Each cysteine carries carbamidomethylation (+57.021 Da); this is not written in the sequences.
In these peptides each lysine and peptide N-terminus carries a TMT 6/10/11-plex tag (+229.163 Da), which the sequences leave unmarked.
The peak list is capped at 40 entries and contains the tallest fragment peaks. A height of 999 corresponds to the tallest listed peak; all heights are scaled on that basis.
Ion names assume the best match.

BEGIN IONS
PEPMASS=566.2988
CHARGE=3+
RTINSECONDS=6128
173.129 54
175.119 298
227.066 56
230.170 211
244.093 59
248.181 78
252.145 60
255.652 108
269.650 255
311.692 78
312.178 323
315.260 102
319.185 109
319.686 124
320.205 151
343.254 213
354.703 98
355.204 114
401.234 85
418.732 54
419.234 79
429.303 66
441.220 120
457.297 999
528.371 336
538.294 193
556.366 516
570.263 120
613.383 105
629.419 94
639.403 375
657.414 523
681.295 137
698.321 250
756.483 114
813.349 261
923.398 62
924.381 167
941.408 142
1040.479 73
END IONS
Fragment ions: 175.119 -> y1, 312.178 -> y2, 441.220 -> y3, 570.263 -> y4, 698.321 -> y5, 813.349 -> y6, 941.408 -> y7, 1040.479 -> y8, 343.254 -> b1, 457.297 -> b2, 556.366 -> b3, 657.414 -> b4, 756.483 -> b5, 681.295 -> y5-NH3, 923.398 -> y7-H2O, 924.381 -> y7-NH3, 639.403 -> b4-H2O, 315.260 -> a1, 429.303 -> a2, 528.371 -> a3, 629.419 -> a4, 244.093 -> internal-QD, 230.170 -> tag ion
Candidate: LNVTVQDQEEHR
Estimated confidence: near certain
Mods: only the fixed ones; Molecular formula: C68[13C]4H118N21[15N]O25; Theoretical neutral mass: 1695.8743 Da; Bonds covered: 11 of 11; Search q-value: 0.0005; Measured neutral mass: 1695.875 Da

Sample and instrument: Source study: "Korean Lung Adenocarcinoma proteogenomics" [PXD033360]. The sample derives from Homo sapiens. Sample details: material: lung tissue; clinical group: never-smoker lung adenocarcinoma without EGFR or ALK alteration; extract: tryptic peptides, high-pH reversed-phase fraction, global proteome; fraction: 7. The digest was prepared with trypsin. Fragmentation by HCD; spectra measured on Q Exactive.